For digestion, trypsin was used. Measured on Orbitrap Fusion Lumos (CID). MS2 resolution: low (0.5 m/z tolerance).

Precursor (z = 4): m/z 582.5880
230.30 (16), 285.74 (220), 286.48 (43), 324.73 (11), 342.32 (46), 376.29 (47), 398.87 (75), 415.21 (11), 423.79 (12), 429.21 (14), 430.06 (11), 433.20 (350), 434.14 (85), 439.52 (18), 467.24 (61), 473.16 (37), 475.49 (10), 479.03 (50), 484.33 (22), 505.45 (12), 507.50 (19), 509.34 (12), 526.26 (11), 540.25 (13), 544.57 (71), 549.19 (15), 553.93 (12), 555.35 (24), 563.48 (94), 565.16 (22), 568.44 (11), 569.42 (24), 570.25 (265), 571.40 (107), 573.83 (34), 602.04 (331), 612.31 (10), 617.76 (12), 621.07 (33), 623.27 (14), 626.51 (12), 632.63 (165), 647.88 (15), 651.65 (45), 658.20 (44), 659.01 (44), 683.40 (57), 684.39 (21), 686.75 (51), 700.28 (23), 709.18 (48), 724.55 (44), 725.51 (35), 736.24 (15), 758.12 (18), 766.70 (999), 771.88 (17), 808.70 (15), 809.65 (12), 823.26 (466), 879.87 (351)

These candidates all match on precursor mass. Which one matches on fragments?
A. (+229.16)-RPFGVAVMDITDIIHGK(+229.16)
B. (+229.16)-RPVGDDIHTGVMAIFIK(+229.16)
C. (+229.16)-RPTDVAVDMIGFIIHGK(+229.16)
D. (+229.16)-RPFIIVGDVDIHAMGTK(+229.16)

A = (+229.16)-RPFGVAVMDITDIIHGK(+229.16). b and y ions matched: 24 for A, 6 for B, 16 for C and 10 for D.

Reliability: high
Fragment annotation: 285.74 is y3++, 342.32 is y4++, 376.29 is y1+, 398.87 is y5++, 433.20 is y2+, 434.14 is y2+ iso1, 563.48 is y8++, 570.25 is y3+, 571.40 is y3+ iso1, 602.04 is b9++, 621.07 is y9++, 632.63 is b15+++, 683.40 is y4+, 684.39 is y4+ iso1, 766.70 is b12++, 823.26 is b13++, 879.87 is b14++